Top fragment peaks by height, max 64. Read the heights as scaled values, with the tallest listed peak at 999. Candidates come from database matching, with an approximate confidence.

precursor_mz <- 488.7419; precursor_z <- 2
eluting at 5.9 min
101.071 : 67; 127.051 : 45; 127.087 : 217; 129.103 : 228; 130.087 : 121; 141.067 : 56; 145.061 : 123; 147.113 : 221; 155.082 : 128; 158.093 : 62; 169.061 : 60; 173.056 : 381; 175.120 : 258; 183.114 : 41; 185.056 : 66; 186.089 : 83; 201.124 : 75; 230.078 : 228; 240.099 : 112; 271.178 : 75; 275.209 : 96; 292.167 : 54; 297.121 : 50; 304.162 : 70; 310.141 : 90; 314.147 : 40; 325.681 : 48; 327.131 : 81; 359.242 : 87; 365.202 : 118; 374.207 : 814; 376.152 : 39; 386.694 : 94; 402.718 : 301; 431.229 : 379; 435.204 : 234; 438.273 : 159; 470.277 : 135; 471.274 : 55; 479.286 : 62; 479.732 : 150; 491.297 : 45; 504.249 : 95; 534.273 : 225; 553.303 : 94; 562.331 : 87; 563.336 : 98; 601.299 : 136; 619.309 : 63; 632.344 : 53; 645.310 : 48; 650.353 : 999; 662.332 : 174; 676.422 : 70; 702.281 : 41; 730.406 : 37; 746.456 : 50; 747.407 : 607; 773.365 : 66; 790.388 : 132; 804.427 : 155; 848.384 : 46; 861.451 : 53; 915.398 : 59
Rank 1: DGGPPDYKK [0.99]
Mods: none | Mass error: +3.2 ppm | Intensity explained: 67% | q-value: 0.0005 | From protein: Sulfite reductase (NADPH) (DEACI_0669, A0A8S0X3E4) | Location: 5-13 | Organism: Acididesulfobacillus acetoxydans | Precursor neutral mass: 975.469 Da | Termini: one end was not made by the enzyme
Peak annotations:
147.113 → y1 +K
275.209 → y2 +K
438.273 → y3 +Y
553.303 → y4 +D
650.353 → y5 +P
325.681 → y5++
747.407 → y6 +P
374.207 → y6++
804.427 → y7 +G
402.718 → y7++
861.451 → y8 +G
431.229 → y8++
173.056 → b2 +DG
230.078 → b3 +G
327.131 → b4 +P
702.281 → b7 +PDY
129.103 → y1-H2O
130.087 → y1-NH3
632.344 → y5-H2O
365.202 → y6-H2O++
145.061 → a2
479.732 → prec-H2O++
127.087 → internal GP-CO
155.082 → internal GP
292.167 → internal YK
310.141 → internal PPD
376.152 → internal PDY
504.249 → internal PDYK
601.299 → internal PPDYK

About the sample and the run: The sample derives from Acididesulfobacillus acetoxydans. Sample conditions: strain: DSM 29876; material: cells; medium: anoxic basal medium with glycerol and yeast extract; time: mid-exponential phase; treatment: sulfate as electron acceptor (20 mM sulfate). For digestion, trypsin was used. How were the spectra acquired? On Orbitrap Exploris 480, using HCD.